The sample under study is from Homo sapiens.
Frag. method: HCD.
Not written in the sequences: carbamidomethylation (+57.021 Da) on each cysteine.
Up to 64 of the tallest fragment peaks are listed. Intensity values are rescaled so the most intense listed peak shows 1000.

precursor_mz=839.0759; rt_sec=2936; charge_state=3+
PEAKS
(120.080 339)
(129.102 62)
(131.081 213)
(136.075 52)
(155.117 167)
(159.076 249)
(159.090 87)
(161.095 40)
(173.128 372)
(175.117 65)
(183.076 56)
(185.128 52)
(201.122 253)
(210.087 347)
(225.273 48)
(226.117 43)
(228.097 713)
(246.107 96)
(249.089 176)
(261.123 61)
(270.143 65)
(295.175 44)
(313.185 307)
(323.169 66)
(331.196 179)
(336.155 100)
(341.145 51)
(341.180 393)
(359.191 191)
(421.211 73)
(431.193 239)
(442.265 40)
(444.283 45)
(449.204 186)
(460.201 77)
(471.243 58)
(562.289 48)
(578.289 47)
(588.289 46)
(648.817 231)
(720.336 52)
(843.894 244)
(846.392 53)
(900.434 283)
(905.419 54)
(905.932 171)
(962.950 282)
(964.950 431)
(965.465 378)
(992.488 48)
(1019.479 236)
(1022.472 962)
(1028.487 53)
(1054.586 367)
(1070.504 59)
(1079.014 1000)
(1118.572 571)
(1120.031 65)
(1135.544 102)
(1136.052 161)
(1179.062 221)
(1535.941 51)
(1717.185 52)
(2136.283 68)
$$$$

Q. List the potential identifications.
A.
1. ASSIIDELFQDRFFTREPQDT 0.99

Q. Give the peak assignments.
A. 460.201 y4+, 846.392 y7+ +TRE, 648.817 y10++ +RFF, 843.894 y13++ +FQD, 900.434 y14++ +L, 964.950 y15++ +E, 1022.472 y16++ +D, 1079.014 y17++ +I, 1135.544 y18++ +I, 1179.062 y19++ +S, 159.076 b2+ +AS, 246.107 b3+ +S, 359.191 b4+ +I, 1070.504 y17-NH3++, 228.097 b3-H2O+, 341.180 b4-H2O+, 131.081 a2+, 331.196 a4+, 173.128 int(SI-CO), 201.122 int(SI), 226.117 int(PQ), 341.145 int(PQD), 471.243 int(IIDE), 120.080 imm(F), 1136.052 y18++ isotope

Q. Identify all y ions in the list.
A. y4, y7, y10, y13, y14, y15, y16, y17, y18 and y19.